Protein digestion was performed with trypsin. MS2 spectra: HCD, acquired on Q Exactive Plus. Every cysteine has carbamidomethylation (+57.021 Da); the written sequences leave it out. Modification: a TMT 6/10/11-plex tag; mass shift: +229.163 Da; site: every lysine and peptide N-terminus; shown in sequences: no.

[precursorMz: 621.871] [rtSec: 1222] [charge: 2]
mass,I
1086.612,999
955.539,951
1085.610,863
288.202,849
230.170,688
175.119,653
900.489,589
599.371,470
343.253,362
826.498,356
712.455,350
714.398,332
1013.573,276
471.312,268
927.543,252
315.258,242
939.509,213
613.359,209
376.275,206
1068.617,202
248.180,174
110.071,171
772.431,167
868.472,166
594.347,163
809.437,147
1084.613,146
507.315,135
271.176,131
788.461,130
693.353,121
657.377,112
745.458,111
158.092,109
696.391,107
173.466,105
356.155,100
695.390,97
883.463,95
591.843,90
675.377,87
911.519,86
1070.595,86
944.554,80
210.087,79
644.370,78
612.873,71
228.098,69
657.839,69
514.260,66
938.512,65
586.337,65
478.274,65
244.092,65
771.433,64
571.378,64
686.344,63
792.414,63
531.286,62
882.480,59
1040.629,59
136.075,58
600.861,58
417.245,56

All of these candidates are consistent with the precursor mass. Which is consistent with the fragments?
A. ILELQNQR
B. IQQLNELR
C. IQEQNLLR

B, peptide IQQLNELR.

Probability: 99%
Ions assigned: y_1-NH3 = 158.092 | y_1 = 175.119 | intact tag = 230.170 | int(NE) = 244.092 | y_2-NH3 = 271.176 | y_2 = 288.202 | a_1 = 315.258 | b_1 = 343.253 | y_3 = 417.245 | b_2 = 471.312 | y_4-NH3 = 514.260 | y_4 = 531.286 | a_3 = 571.378 | b_3 = 599.371 | precursor-NH3++ = 613.359 | y_5 = 644.370 | b_4 = 712.455 | y_6 = 772.431 | b_5 = 826.498 | y_7-H2O = 882.480 | y_7-NH3 = 883.463 | y_7 = 900.489 | a_6 = 927.543 | b_6-NH3 = 938.512 | b_6 = 955.539 | a_7 = 1040.629 | b_7 = 1068.617
Probably mixed in: LGEGAGPGAINTSMK/3 at m/z 621.01, with y_1 = 376.275 | y_2 = 507.315 | b_4 = 586.337 | y_3 = 594.347 | b_5 = 657.377 | y_4 = 695.390 | b_6 = 714.398 | y_5 = 809.437 | b_8 = 868.472 | b_9 = 939.509